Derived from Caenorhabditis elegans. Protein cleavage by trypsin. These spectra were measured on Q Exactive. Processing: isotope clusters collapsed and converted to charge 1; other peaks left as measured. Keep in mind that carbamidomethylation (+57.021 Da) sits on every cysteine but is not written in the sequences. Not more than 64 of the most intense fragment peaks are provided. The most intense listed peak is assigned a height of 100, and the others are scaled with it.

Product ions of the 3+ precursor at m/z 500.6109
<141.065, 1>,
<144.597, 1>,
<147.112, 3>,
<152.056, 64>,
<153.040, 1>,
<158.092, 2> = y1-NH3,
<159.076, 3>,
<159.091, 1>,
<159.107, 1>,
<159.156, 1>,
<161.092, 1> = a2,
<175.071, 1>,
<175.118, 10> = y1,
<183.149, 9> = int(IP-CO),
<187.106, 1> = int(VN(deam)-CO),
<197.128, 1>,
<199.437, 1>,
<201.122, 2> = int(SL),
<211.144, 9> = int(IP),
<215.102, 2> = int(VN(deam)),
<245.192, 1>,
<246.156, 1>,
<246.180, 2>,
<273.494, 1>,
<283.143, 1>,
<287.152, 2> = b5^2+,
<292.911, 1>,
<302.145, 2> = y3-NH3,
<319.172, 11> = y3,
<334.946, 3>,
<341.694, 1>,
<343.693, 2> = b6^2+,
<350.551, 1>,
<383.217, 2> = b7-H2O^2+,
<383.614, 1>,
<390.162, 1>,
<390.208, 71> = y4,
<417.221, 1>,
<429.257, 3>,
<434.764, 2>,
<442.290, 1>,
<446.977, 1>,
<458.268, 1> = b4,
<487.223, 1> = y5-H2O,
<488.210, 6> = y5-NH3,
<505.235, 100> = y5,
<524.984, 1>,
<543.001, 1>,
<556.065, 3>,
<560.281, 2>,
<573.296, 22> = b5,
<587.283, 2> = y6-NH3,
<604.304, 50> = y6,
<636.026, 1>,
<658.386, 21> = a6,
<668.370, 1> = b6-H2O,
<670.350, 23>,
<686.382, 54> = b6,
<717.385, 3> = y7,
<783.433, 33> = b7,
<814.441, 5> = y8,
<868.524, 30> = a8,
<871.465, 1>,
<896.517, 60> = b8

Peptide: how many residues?
A total of 14 residues.

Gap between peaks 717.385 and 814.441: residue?
Between the peaks lies a gap of 97.056, matching proline (P), for which the residue mass is 97.053.

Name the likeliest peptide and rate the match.
TSLRDIPLVN(deam)AGSR (prob. 99%)

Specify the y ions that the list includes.
y1, y3, y4, y5, y6, y7 and y8.

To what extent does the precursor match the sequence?
That is an error of +0.3 ppm, since the calculated m/z is 500.6107.